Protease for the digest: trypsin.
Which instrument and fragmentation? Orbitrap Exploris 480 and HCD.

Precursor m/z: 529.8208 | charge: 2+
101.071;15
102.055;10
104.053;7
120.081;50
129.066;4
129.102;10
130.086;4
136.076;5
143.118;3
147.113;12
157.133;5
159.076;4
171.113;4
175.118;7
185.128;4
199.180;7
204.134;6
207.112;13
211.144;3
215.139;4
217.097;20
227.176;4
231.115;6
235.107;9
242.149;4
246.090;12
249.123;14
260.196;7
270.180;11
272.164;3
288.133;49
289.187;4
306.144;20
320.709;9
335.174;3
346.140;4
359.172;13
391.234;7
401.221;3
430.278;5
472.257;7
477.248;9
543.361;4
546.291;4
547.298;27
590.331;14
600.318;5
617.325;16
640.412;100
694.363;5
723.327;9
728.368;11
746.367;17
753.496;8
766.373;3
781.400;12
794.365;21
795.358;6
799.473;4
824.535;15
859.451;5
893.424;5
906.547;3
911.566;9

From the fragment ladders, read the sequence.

The uncharged mass of the precursor at m/z 529.8208 (2+) is 1057.627 Da.

y ladder from the C-terminus, baseline water + proton = 19.018:
y1 175.118: +156.100 = R
y 430.278: +255.160 = perhaps R + V (order unknown)
y 543.361: +113.083 = L/I
y 640.412: +97.051 = P
y 753.496: +113.084 = L/I
y 824.535: +71.039 = A
y 911.566: +87.031 = S
Delta (MH+ - last y): 147.07 = F

b ladder (N-terminus first), start = proton (1.007):
b2 235.107: +234.100 = perhaps A + Y, or F + S, or H + P (order unknown)
b3 306.144: +71.037 = A

Reading, N- to C-terminus: FSALPL(255.160 Da)R (unresolved stretches are given as masses). L is written for L/I.

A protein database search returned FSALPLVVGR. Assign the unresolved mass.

255.160: VVG, 255.158 by calculation
Its calculated mass is 1057.628 Da, and the precursor gives 1057.627.

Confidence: confident
Annotation: y(1) 175.118, y(4) 430.278, y(5) 543.361, y(6) 640.412, y(6)²⁺ 320.709, y(7) 753.496, y(8) 824.535, y(9) 911.566, b(2) 235.107, b(3) 306.144, b(2)-H2O 217.097, b(3)-H2O 288.133, b(4)-H2O 401.221, a(2) 207.112, int. AL-CO 157.133, int. SA 159.076, int. AL 185.128, int. LP 211.144, Imm-F 120.081
Likely interfering peptide: MNIIQQLEAEQAAK, charge 3, m/z 529.61; its peaks: y(1) 147.113, b(2) 246.090, y(3) 289.187, b(3) 359.172, b(4) 472.257, y(5) 546.291, b(5) 600.318, y(6) 617.325, y(7) 746.367, y(8) 859.451